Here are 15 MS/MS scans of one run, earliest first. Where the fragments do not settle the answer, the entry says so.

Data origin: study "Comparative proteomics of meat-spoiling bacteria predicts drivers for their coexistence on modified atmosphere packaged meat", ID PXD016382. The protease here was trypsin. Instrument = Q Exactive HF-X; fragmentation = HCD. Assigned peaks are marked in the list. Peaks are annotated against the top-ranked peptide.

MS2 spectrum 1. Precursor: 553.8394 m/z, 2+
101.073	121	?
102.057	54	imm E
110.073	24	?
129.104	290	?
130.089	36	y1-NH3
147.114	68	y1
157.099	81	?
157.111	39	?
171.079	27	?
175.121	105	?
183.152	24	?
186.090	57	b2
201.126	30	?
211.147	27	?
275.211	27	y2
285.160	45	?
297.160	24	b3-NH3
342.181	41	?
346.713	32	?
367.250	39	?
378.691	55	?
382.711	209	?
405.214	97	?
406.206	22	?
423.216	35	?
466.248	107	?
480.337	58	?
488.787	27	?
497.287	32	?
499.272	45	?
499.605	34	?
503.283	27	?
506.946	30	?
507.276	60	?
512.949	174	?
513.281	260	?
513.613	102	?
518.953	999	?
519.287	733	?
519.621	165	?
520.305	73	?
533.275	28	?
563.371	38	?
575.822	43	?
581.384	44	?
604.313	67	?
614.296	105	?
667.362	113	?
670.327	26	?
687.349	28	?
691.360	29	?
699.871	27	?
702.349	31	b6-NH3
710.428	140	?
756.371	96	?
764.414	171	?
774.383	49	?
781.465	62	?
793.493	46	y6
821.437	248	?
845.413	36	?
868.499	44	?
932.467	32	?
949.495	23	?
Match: ANKYEIIKK - 0.90
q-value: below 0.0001

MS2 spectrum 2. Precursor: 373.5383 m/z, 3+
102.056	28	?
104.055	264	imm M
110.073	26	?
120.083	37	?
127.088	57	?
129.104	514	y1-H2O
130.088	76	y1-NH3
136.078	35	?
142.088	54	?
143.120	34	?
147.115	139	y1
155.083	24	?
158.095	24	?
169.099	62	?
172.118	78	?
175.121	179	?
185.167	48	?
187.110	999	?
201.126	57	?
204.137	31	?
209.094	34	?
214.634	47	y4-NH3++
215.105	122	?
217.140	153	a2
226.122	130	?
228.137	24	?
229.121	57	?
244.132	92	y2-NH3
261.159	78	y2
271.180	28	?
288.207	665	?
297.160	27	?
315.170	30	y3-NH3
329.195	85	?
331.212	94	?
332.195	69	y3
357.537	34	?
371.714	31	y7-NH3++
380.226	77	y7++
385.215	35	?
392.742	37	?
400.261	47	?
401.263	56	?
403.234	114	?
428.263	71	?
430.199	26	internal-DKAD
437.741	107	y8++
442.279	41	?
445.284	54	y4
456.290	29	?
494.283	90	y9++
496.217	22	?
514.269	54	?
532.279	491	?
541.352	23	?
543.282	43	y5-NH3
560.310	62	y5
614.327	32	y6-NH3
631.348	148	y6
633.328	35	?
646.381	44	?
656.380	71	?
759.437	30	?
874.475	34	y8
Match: MLDKADIANK - 0.99
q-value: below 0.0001

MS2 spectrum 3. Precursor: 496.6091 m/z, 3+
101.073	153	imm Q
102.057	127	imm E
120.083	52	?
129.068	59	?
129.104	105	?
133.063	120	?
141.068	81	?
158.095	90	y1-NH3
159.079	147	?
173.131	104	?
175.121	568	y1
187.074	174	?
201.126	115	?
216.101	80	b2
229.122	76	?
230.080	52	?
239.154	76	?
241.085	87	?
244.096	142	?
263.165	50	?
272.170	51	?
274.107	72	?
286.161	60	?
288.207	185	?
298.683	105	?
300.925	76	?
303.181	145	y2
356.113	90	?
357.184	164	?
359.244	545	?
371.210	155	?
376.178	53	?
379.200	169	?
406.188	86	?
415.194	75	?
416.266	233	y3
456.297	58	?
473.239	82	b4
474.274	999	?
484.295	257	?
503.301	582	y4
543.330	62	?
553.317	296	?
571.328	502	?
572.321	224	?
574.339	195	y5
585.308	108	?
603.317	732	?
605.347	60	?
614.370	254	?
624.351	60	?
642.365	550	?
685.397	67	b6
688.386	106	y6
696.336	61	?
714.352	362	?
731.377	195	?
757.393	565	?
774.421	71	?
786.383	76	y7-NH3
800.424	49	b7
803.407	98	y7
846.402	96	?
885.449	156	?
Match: TNKEVLDNASLQR - 0.90
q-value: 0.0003
Looks chimeric with: VRDLSADQEDAIR/3 at m/z 496.59, with 288.21: y2 | 359.24: y3 | 371.21: b3 | 474.27: y4 | 484.30: b4 | 571.33: b5 | 603.32: y5 | 642.37: b6 | 731.38: y6 | 757.39: b7 | 846.40: y7 | 885.45: b8

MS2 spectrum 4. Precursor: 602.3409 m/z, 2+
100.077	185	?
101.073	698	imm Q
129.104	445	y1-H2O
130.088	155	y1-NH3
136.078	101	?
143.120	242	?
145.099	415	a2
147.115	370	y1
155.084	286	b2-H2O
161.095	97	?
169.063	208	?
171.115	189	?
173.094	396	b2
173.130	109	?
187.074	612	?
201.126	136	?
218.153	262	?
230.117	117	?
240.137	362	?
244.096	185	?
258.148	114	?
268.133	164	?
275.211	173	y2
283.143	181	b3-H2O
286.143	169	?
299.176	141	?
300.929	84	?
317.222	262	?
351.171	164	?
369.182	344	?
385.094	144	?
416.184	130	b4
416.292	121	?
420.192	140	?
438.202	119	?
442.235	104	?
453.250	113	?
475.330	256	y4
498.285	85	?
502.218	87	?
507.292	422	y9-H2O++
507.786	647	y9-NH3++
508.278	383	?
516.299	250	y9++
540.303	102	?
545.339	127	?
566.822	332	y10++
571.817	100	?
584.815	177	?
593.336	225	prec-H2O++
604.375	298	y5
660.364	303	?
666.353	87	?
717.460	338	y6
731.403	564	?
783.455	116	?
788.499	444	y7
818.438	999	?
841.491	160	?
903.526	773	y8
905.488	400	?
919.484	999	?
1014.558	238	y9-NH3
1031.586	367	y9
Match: ATQDALESLKK - 0.99
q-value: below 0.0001
Looks chimeric with: EGVTSADEVVAK/2 at m/z 602.81, with 187.07: b2 | 218.15: y2 | 286.14: b3 | 317.22: y3 | 416.29: y4 | 545.34: y5 | 660.36: y6 | 731.40: y7 | 818.44: y8 | 919.48: y9

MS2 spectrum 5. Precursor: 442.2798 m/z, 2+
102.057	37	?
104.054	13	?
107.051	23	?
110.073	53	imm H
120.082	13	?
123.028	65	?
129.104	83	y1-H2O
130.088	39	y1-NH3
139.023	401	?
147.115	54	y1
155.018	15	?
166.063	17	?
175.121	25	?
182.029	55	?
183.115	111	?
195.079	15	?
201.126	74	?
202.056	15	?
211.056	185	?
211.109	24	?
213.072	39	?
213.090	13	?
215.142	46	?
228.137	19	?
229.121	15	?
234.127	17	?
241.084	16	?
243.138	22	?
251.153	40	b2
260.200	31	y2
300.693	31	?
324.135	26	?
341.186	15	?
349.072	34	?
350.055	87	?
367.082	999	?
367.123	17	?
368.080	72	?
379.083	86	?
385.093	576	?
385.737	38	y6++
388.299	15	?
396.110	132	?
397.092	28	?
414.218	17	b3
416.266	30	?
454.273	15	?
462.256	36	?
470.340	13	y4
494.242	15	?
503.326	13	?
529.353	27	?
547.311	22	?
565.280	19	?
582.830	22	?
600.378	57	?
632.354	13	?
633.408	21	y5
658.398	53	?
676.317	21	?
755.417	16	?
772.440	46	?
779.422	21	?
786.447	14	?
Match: LHYPILK - 0.90
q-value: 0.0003
Looks chimeric with: LNELQIR/2 at m/z 443.27, with 175.12: y1 | 228.14: b2 | 416.27: y3 | 529.35: y4 | 658.40: y5 | 772.44: y6

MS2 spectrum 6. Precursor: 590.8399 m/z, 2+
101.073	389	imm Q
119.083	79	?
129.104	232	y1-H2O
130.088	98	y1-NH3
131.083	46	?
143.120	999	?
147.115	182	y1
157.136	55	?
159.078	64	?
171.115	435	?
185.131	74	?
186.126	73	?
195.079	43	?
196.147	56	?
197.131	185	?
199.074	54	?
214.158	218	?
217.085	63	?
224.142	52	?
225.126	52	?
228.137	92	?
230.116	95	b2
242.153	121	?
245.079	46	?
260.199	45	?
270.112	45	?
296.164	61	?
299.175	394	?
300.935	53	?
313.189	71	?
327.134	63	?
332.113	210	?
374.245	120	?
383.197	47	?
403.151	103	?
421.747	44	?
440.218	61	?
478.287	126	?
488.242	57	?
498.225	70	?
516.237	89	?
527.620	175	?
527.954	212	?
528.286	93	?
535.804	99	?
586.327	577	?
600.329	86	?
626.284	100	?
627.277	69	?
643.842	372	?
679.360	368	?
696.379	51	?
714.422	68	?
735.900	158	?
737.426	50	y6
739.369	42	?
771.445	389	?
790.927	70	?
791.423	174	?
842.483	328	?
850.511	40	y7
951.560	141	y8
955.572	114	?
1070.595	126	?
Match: TQTLTYQVVK - 0.90
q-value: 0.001
Looks chimeric with: AVQLASEDLAGKPDNIK/3 at m/z 590.33, with 171.12: b2 | 260.20: y2 | 299.18: b3 | 374.25: y3 | 586.33: y5 | 714.42: y6 | 771.45: y7 | 842.48: y8 | 955.57: y9 | 1070.60: y10

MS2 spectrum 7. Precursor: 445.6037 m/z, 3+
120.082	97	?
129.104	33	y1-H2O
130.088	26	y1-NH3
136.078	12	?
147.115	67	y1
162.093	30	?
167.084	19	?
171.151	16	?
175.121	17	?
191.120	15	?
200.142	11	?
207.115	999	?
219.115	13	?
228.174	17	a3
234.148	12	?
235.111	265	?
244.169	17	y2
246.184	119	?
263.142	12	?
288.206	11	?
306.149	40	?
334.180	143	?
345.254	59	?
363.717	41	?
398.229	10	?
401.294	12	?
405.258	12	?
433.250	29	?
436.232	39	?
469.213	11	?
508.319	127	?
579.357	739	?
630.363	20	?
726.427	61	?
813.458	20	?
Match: IAAVNTHASLLPK - 0.60; alternatively another sequence or form - 0.40

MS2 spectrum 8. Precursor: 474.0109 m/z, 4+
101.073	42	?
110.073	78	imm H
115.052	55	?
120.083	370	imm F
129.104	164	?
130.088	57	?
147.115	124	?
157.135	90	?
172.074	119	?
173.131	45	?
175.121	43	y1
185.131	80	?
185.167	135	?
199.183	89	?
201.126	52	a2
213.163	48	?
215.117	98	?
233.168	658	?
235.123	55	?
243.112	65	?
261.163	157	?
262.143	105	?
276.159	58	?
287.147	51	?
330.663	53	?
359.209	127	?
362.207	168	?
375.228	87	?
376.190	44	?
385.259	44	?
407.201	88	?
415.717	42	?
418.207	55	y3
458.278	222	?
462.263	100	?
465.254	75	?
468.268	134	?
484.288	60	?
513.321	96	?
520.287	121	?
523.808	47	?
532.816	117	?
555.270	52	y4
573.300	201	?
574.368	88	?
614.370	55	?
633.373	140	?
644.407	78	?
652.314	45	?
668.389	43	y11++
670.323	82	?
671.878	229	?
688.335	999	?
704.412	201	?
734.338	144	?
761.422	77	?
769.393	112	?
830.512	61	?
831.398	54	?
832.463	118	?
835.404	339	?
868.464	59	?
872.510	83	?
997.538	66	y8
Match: LDTNNPIKPVFVHENR - 0.90
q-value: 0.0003
Looks chimeric with: LFDDVSPR/2 at m/z 474.75, with 261.16: b2 | 359.21: y3 | 376.19: b3 | 458.28: y4 | 688.34: y6 | 835.40: y7

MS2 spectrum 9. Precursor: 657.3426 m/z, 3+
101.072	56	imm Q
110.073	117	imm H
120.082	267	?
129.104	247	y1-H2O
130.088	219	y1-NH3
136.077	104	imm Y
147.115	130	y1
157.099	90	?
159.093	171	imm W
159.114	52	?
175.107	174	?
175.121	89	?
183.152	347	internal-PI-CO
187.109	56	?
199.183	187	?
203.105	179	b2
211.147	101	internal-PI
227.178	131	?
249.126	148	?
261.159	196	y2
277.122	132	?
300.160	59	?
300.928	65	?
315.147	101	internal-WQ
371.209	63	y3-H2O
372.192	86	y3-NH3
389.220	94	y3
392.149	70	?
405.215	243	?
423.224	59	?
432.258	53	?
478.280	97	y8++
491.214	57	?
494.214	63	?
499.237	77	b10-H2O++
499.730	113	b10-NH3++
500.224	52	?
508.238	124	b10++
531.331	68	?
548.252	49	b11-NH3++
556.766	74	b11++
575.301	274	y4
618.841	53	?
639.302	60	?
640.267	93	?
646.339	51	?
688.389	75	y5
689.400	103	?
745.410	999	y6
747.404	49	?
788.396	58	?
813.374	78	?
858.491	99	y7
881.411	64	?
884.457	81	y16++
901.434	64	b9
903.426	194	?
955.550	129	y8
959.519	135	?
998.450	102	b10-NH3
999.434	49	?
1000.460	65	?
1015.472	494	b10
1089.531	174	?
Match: TTGYVHGANNPIGIWQNK - 0.99
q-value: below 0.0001

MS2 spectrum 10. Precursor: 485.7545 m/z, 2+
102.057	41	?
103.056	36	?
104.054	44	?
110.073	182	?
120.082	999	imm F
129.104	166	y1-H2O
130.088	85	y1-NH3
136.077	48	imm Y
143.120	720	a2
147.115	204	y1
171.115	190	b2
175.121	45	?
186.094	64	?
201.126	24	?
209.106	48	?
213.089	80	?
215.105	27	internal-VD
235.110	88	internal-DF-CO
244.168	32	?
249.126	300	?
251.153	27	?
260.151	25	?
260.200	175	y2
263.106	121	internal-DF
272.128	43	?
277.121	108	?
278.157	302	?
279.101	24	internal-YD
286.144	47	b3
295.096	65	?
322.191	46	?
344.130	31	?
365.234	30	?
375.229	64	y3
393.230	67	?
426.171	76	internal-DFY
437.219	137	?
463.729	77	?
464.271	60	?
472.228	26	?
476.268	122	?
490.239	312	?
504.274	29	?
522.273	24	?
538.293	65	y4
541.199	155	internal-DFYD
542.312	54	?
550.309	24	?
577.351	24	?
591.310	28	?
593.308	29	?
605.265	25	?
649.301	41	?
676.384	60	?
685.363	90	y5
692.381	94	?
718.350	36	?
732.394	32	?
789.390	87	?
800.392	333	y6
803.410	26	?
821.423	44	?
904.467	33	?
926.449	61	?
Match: AVDFYDIK - 0.99
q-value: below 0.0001

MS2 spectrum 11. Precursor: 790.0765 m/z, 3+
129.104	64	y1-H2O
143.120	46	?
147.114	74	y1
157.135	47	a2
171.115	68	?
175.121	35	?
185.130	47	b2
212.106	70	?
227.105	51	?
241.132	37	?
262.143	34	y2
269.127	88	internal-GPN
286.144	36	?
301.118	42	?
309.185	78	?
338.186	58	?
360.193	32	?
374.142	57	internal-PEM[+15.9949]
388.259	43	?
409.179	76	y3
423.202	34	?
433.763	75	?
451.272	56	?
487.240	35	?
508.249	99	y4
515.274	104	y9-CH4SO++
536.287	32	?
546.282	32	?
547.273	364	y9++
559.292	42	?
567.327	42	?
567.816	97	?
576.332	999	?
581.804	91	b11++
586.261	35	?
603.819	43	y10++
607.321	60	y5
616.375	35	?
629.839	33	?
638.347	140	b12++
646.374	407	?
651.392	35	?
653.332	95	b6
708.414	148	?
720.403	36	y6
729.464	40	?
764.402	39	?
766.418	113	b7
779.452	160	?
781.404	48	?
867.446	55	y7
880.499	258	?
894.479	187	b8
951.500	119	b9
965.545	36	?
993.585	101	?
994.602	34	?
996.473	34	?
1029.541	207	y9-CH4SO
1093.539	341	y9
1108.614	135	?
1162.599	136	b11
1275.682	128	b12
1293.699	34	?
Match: IATTHEIQGPNLPEM[+15.9949]LVVM[+15.9949]DK - 0.99
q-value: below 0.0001
Looks chimeric with: VADGQDLTAGSIIYR/2 at m/z 789.91, with 171.12: b2 | 175.12: y1 | 286.14: b3 | 338.19: y2 | 451.27: y3 | 651.39: y5 | 708.41: y6 | 779.45: y7 | 880.50: y8 | 993.59: y9 | 1108.61: y10 | 1293.70: y12

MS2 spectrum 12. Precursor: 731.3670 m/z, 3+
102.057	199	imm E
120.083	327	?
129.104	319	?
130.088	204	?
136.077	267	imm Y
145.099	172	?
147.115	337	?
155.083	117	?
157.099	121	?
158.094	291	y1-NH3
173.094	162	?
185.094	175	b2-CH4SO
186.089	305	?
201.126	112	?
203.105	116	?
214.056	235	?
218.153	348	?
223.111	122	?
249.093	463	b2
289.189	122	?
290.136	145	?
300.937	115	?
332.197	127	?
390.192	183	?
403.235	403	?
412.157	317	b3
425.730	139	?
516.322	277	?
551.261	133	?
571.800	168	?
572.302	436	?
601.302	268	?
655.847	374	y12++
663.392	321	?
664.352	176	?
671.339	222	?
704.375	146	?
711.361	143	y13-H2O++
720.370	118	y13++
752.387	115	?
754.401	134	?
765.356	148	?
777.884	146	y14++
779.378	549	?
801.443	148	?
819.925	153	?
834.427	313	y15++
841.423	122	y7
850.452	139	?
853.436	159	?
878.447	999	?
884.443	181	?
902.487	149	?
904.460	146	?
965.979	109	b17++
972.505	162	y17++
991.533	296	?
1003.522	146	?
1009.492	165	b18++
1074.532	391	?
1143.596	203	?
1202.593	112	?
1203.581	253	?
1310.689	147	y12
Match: TM[+15.9949]YILDEPTTGLHVDDISR - 0.90
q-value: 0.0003

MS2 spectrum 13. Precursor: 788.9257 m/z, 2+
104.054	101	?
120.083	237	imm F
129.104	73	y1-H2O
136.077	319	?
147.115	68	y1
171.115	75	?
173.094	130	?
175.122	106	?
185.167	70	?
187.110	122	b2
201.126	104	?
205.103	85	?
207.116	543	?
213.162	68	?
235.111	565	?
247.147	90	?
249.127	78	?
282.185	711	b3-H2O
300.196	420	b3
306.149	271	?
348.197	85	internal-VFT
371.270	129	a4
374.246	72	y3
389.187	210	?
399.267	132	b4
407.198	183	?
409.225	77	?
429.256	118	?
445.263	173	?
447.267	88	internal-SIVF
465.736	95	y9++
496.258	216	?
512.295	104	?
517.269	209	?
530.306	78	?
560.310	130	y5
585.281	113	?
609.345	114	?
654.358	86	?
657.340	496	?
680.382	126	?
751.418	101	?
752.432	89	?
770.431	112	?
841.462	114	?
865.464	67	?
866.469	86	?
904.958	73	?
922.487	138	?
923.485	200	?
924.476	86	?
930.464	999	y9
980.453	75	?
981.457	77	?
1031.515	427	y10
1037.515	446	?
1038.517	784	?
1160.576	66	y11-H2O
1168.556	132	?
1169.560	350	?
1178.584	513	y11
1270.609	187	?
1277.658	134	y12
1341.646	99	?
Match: VSIVFTPTGDADNLK - 0.99
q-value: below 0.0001

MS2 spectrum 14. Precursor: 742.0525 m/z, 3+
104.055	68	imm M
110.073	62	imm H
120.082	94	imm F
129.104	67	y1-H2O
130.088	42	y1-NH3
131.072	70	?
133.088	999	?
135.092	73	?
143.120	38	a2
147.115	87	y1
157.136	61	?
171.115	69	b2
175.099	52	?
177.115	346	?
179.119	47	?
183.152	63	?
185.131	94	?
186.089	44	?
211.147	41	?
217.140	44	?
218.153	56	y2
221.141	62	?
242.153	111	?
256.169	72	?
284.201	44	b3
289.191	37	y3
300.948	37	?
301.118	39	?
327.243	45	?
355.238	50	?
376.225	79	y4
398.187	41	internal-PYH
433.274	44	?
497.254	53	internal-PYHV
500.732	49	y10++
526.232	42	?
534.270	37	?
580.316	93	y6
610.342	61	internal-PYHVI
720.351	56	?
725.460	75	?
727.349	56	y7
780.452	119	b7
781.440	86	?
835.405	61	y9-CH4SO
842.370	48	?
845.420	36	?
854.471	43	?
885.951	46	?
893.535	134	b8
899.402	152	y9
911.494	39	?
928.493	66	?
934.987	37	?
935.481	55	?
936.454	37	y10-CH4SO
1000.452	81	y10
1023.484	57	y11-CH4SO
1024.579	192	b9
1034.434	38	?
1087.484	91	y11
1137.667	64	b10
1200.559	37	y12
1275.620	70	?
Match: LGLPYHVIMLSTGDM[+15.9949]GFSAAK - 0.99
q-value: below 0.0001

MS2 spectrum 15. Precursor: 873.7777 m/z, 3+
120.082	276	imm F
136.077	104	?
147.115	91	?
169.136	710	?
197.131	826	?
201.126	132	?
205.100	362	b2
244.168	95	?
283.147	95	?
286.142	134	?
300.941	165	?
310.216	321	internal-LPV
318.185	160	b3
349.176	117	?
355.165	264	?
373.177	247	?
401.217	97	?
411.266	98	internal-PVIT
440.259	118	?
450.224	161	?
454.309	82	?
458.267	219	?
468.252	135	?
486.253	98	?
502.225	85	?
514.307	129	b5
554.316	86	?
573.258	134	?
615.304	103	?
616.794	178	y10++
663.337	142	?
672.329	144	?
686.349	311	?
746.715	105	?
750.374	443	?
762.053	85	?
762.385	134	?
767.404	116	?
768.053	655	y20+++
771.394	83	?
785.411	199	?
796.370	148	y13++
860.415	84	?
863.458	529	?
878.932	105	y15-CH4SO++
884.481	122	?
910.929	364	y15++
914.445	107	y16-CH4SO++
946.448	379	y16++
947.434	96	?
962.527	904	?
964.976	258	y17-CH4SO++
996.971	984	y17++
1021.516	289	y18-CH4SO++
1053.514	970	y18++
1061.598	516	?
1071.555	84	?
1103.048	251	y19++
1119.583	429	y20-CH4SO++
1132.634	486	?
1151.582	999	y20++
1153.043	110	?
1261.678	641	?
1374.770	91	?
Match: FGLPVITATQMLDSM[+15.9949]EENPRPTR - 0.85; alternatively FGLPVITATQM[+15.9949]LDSMEENPRPTR - 0.05
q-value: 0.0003
Looks chimeric with: IGDSIEAVVISNVTSDK/2 at m/z 873.97, with 147.12: y1 | 286.14: b3 | 349.18: y3 | 373.18: b4 | 450.22: y4 | 615.30: b6 | 663.34: y6 | 686.35: b7 | 750.37: y7 | 785.41: b8 | 863.46: y8 | 884.48: b9 | 962.53: y9 | 1061.60: y10 | 1132.63: y11 | 1261.68: y12 | 1374.77: y13